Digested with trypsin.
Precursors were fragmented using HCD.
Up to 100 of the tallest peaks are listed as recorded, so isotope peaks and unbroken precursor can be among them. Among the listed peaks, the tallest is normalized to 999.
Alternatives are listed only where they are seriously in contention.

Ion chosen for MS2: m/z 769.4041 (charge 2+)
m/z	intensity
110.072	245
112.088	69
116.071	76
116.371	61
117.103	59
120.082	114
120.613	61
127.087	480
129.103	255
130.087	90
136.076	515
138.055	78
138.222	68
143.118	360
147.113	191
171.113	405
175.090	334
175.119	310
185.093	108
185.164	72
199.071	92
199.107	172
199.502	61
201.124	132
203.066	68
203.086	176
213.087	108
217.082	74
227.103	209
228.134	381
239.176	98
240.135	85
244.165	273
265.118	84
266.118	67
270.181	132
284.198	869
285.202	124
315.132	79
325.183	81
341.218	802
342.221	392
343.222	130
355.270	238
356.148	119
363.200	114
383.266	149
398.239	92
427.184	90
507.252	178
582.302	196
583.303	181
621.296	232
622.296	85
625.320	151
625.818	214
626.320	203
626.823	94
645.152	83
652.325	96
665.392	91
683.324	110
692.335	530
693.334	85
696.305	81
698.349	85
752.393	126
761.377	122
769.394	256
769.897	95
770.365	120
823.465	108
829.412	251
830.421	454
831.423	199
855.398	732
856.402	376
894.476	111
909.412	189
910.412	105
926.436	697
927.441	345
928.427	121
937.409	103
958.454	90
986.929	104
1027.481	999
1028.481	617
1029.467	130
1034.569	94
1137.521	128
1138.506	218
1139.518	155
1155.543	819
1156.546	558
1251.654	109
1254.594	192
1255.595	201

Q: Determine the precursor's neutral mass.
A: A neutral mass of 1536.794 Da follows from (m/z − 1.00728) × 2.

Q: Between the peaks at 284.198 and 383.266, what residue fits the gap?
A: A residue mass of 99.068, that of valine (V), matches the observed gap of 99.068.

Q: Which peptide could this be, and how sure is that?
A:
1. LGIVQTAYANGSSTR (prob. 0.99)

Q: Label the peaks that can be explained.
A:
  112.088 imm. R-NH3
  136.076 imm. Y
  143.118 a2
  171.113 b2
  175.119 y1
  228.134 int(VQ)
  270.181 int(GIV)
  284.198 b3
  285.202 b3 13C
  341.218 int(IVQ)
  342.221 int(IVQ) 13C
  343.222 int(IVQ) 13C2
  355.270 a4
  363.200 y3
  383.266 b4
  398.239 int(GIVQ)
  507.252 y5
  621.296 y6
  622.296 y6 13C
  665.392 b7-H2O
  692.335 y7
  693.334 y7 13C
  855.398 y8
  856.402 y8 13C
  909.412 y9-NH3
  910.412 y9-NH3 13C
  926.436 y9
  927.441 y9 13C
  1027.481 y10
  1028.481 y10 13C
  1137.521 y11-H2O
  1138.506 y11-NH3
  1139.518 y11-NH3 13C
  1155.543 y11
  1156.546 y11 13C

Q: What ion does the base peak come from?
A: m/z 1027.481, ion y10, the last 10 residues (TAYANGSSTR), charge 1+.

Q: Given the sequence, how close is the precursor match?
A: The theoretical m/z is 769.4021, which gives an error of +2.6 ppm.

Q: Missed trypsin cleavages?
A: Missed sites: 0.